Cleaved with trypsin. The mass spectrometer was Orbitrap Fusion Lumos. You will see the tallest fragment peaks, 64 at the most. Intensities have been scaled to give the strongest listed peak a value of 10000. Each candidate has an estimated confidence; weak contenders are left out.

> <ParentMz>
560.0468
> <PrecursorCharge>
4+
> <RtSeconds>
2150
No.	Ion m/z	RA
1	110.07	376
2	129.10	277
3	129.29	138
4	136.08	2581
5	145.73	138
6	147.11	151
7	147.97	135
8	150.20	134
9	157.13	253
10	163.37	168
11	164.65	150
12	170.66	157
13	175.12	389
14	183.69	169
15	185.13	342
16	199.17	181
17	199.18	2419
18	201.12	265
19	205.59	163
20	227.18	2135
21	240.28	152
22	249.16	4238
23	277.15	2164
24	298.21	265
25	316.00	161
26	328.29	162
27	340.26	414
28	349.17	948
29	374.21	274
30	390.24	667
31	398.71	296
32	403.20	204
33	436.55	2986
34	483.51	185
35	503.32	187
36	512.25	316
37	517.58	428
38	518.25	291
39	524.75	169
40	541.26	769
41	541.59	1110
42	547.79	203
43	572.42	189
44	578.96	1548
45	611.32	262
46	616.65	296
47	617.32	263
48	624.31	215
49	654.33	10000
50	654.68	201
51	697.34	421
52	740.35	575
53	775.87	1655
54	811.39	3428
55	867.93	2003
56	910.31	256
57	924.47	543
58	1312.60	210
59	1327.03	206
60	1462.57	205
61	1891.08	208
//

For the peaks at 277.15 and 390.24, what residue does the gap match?
A residue mass of 113.08, that of leucine or isoleucine (L/I), matches the observed gap of 113.09.

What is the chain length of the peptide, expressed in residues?
The peptide has 20 residues.

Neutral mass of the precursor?
By the relation M = (m/z − 1.00728) × 4, M is 2236.158 Da.

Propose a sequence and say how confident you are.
{"YLLLLAAGDPREEVHGEAQR": 0.99}

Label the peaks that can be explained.
110.07 [imm H], 136.08 [imm Y], 157.13 [LA-CO internal], 175.12 [y1], 185.13 [LA internal], 199.18 [LL-CO internal], 227.18 [LL internal], 249.16 [a2], 277.15 [b2], 298.21 [LLA internal], 340.26 [LLL internal], 349.17 [y6(2+)], 374.21 [y3], 390.24 [b3], 398.71 [y7(2+)], 436.55 [y11(3+)], 503.32 [b4], 512.25 [PREE internal], 517.58 [y14(3+)], 541.26 [y15(3+)], 541.59 [y15(3+) M+1], 578.96 [y16(3+)], 611.32 [PREEV internal], 616.65 [y17(3+)], 654.33 [y11(2+)], 697.34 [y6], 740.35 [y13(2+)], 775.87 [y14(2+)], 811.39 [y15(2+)], 867.93 [y16(2+)], 924.47 [y17(2+)]

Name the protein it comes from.
Proteasome adapter and scaffold protein ECM29 (ECPAS, Q5VYK3), residues 517 to 536.